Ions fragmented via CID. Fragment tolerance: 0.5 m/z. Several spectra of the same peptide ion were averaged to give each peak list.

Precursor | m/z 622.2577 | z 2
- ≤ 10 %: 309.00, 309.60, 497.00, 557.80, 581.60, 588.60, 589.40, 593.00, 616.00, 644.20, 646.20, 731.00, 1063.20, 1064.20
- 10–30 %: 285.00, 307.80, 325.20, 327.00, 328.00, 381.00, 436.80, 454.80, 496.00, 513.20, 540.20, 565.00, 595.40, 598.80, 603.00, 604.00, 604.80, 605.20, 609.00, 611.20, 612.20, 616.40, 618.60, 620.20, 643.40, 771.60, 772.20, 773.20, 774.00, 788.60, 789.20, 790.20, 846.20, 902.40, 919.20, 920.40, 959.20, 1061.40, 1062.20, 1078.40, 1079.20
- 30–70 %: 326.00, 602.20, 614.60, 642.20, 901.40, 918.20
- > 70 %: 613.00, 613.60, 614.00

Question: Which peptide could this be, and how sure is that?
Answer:
1. QRIDEFEC[Carbamidomethyl]M[Oxidation], probability 99%

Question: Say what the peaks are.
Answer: [(326.00, "y2"), (602.20, "y4"), (846.20, "y6"), (959.20, "y7"), (285.00, "b2"), (513.20, "b4"), (642.20, "b5"), (1078.40, "b8"), (1061.40, "b8-NH3"), (613.00, "parent-H2O^2")]

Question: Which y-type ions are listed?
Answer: y2, y4, y6 and y7.

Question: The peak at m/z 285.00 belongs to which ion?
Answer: You are looking at b2 at m/z 285.00, which corresponds to the first 2 residues (QR), charge 1+.

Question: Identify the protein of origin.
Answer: Moesin a (msna, Q66I42), residues 571 to 579.

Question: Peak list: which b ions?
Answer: b2, b4, b5 and b8.